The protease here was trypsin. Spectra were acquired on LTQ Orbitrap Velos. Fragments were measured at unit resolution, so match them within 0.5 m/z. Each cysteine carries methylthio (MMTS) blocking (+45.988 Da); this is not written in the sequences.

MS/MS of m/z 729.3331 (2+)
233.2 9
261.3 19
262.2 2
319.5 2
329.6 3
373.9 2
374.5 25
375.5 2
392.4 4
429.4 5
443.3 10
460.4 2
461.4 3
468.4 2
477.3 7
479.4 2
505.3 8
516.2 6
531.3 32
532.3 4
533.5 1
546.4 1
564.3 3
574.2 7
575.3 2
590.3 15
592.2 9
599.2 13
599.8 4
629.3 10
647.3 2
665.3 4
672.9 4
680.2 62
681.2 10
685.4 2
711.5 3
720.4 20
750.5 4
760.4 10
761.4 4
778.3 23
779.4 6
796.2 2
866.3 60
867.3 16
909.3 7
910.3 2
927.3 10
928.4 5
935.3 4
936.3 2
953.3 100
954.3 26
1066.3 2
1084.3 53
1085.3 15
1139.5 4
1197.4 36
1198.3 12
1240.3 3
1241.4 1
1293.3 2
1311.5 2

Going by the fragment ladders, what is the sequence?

Given a precursor m/z of 729.3331 and a charge of 2+, the neutral mass equals 1456.652 Da.

Stepping through the y ions from the C-terminus, beginning from water plus a proton (19.018):
y? 531.3: +512.3 = unidentified residues
y? 680.2: +148.9 = C(+45.99)
y? 866.3: +186.1 = W
y? 953.3: +87.0 = S
y? 1084.3: +131.0 = M
y? 1197.4: +113.1 = L/I
End of the y ladder to MH+: 260.3 = a gap that fits E + M, or F + L/I, or L/I + M(+15.99), or P + Y (order open)

b series, read from the N-terminus, beginning at a proton (1.007):
b2 261.3: +260.3 = a gap that fits E + M, or F + L/I, or L/I + M(+15.99), or P + Y (order open)
b4 505.3: +244.0 = a gap that fits D + E, or F + P, or L/I + M, or M(+15.99) + P (order open)
b5 592.2: +86.9 = S
b6 778.3: +186.1 = W
b7 927.3: +149.0 = C(+45.99)
b9 1139.5: +212.2 = a gap that fits D + P, or L/I + V (order open)
b10 1240.3: +100.8 = T
b11 1311.5: +71.2 = A
MH+ less water exceeds the last b ion by 128.1, corresponding to K/Q

So far the sequence reads [260.3 Da]LMSWC[212.2 Da]TA(K/Q), with masses in place of the unread parts. Leu and Ile weigh the same, so both are written L.

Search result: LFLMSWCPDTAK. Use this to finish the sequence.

Gap 260.3 -> LF (260.152)
Gap 212.2 -> PD (212.080)
Calculated mass 1456.655 Da; observed 1456.652 Da.

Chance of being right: 99%
Peak identities: {"y5": 531.3, "y6": 680.2, "y7": 866.3, "y8": 953.3, "y9": 1084.3, "y10": 1197.4, "y10(2+)": 599.2, "y11(2+)": 672.9, "b2": 261.3, "b4": 505.3, "b5": 592.2, "b6": 778.3, "b7": 927.3, "b9": 1139.5, "b10": 1240.3, "b11": 1311.5, "y8-H2O": 935.3, "y9-H2O": 1066.3, "y10-H2O(2+)": 590.3, "b5-H2O": 574.2, "b6-H2O": 760.4, "b7-H2O": 909.3, "a2": 233.2, "a5": 564.3, "a6": 750.5, "precursor-H2O(2+)": 720.4, "y5 iso1": 532.3, "b5-H2O iso1": 575.3, "y6 iso1": 681.2, "b6-H2O iso1": 761.4, "b6 iso1": 779.4, "y7 iso1": 867.3, "b7-H2O iso1": 910.3, "b7 iso1": 928.4, "y8 iso1": 954.3, "y9 iso1": 1085.3, "y10 iso1": 1198.3, "b10 iso1": 1241.4}